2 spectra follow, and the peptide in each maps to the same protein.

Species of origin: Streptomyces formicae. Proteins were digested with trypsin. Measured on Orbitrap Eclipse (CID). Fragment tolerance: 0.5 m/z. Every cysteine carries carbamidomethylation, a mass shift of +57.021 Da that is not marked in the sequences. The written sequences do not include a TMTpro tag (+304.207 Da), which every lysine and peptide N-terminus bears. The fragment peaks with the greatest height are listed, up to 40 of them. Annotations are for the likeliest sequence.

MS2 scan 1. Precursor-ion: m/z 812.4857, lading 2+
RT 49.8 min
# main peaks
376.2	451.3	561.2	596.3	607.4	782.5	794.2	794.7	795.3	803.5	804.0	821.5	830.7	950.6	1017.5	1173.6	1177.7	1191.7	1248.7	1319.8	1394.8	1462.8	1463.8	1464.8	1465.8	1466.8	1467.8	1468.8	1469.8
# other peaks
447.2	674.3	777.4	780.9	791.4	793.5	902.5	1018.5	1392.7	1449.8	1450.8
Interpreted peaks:
y1+: 451.3
y2+: 607.4
y4+: 821.5
y5+: 950.6
y7+: 1177.7
y8+: 1248.7
b1+: 376.2
b2+: 447.2
b3+: 561.2
b4+: 674.3
b6+: 902.5
b7+: 1017.5
b8+: 1173.6
b7+ isotope: 1018.5
Call: AANIEVDRK
Confidence in the match: firm, 99%
Also possible: none

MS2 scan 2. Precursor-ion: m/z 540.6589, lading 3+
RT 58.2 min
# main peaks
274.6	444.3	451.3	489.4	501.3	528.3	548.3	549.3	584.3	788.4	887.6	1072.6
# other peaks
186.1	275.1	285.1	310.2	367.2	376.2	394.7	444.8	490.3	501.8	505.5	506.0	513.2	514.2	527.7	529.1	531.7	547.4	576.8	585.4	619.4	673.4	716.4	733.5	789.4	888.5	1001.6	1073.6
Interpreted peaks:
y1+: 451.3
y2+: 548.3
y2++: 274.6
y3+: 619.4
y3++: 310.2
y4+: 733.5
y4++: 367.2
b1+: 376.2
b2+: 489.4
b4+: 673.4
b5+: 788.4
b5++: 394.7
b6+: 887.6
b6++: 444.3
b7+: 1001.6
b7++: 501.3
b8+: 1072.6
y4-NH3+: 716.4
b8-H2O++: 527.7
b2+ isotope: 490.3
y2+ isotope: 549.3
b5+ isotope: 789.4
b6+ isotope: 888.5
b8+ isotope: 1073.6
Call: ALPSDVNAPK
Confidence in the match: firm, 99%
Also possible: none

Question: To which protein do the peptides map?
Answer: Large ribosomal subunit protein bL20 (rplT, A0A291Q4I2).

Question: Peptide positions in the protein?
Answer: AANIEVDRK (85-93), ALPSDVNAPK (116-125).

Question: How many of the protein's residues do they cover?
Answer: 19 of 128 amino acid residues (15%).